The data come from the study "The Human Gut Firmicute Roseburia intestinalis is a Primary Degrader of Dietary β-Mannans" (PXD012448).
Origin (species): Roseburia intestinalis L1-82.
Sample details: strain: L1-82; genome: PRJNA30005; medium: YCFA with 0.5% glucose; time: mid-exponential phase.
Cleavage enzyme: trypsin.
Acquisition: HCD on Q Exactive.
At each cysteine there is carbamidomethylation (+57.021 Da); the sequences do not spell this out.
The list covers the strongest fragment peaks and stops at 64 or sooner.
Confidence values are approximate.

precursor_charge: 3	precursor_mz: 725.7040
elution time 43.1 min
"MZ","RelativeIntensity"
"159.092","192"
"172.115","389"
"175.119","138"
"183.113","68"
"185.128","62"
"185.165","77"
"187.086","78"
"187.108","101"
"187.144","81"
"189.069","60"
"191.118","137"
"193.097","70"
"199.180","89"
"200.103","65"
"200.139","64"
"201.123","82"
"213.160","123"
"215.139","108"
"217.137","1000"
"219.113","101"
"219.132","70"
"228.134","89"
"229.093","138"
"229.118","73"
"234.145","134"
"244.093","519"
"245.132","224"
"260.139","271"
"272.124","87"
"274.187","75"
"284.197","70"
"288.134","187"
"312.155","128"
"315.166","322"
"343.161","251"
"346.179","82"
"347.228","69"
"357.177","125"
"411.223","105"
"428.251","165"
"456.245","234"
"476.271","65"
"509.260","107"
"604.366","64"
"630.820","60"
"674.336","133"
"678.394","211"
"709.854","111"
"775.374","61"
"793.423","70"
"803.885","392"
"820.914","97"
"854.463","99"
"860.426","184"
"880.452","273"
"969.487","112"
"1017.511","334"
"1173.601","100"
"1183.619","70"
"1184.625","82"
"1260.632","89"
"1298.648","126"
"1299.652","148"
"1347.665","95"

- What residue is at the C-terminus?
  R, arginine.

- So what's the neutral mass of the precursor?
  The expression (m/z − 1.00728) × 3 evaluates to 2174.090 Da.

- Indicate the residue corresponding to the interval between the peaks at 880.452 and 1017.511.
  For a gap of 137.059, the match is histidine (H), with residue mass 137.059.

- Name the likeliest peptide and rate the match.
  AGDVLIGMASSGVHSN(deam)GFSLVR, 99%

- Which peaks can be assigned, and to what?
  175.119 y1
274.187 y2
678.394 y6
793.423 y7
880.452 y8
1017.511 y9
509.260 y9^2+
1173.601 y11
1260.632 y12
630.820 y12^2+
1347.665 y13
674.336 y13^2+
709.854 y14^2+
775.374 y15^2+
803.885 y16^2+
860.426 y17^2+
244.093 b3
343.161 b4
456.245 b5
315.166 a4
428.251 a5
272.124 int(GDV)
284.197 int(LIG)